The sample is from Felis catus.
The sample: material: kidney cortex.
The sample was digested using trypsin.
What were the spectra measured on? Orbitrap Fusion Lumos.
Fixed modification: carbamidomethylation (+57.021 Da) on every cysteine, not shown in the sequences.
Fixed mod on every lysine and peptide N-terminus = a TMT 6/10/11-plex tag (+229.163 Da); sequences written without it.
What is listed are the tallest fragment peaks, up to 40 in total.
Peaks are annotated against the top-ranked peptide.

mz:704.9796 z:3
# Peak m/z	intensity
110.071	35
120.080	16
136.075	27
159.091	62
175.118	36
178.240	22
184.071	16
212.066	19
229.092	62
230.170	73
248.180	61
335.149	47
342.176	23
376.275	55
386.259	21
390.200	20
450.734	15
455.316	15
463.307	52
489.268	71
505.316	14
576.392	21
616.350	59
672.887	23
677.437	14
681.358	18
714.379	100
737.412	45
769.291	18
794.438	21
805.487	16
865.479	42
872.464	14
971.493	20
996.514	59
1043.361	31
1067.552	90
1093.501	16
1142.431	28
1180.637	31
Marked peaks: y1 at 175.12 | y2 at 335.15 | y6 at 769.29 | y8 at 1043.36 | y9 at 1142.43 | b1 at 390.20 | b2 at 489.27 | b4 at 714.38 | b6 at 971.49 | imm F at 120.08 | imm W at 159.09 | cleaved tag at 230.17
Interpretation: CVPQWAVCNGFDDCR
Reliability: 99%
Bond coverage: 8 of 14 | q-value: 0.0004 | Protein: EGF-like domain-containing protein (LRP2, A0ABI8A380) | Species: Felis catus | Measured neutral mass: 2111.917 Da